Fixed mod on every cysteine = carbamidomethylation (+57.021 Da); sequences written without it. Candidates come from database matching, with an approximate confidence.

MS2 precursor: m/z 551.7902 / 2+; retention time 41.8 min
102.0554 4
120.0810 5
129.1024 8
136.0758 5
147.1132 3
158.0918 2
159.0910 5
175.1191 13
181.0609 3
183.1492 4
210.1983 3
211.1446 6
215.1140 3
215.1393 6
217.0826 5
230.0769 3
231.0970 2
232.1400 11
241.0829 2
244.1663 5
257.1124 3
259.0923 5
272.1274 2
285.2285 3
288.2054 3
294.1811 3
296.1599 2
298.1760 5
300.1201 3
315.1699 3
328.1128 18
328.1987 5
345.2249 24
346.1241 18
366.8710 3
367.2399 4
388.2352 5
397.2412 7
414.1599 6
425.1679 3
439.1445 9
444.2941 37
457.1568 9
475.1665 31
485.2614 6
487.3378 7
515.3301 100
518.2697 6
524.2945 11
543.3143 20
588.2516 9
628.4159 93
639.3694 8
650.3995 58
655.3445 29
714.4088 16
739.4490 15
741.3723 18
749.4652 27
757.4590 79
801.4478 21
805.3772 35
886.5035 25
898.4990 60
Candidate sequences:
1) (fo)-STEELAVIGR 85%
Modified residues: formylation on the N-terminus | Calculated monoisotopic mass: 1101.5666 Da | Error: -0.7 ppm | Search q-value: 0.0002 | Protein match: Uncharacterized protein (CHLRE_03g200250v5, A8IXQ5) | Residues: 228-237 | Observed mass: 1101.566 Da | Order taken from the database: S1-T2
Fragment matches: 175.1191 y1 | 232.1400 y2 | 345.2249 y3 | 444.2941 y4 | 515.3301 y5 | 628.4159 y6 | 757.4590 y7 | 886.5035 y8 | 217.0826 b2 | 346.1241 b3 | 475.1665 b4 | 588.2516 b5 | 158.0918 y1-NH3 | 215.1140 y2-NH3 | 328.1987 y3-NH3 | 739.4490 y7-H2O | 328.1128 b3-H2O | 457.1568 b4-H2O | 231.0970 int. TE | 241.0829 int. EE-H2O | 259.0923 int. EE | 102.0554 Imm-E

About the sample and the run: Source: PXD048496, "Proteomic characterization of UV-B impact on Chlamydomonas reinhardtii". The sample derives from Chlamydomonas reinhardtii. Conditions of this sample: material: cells, membrane-enriched pellet; treatment: UV-B; time: 16 h; medium: High Salt Medium. Digestion enzyme: trypsin. Acquired on Q Exactive HF.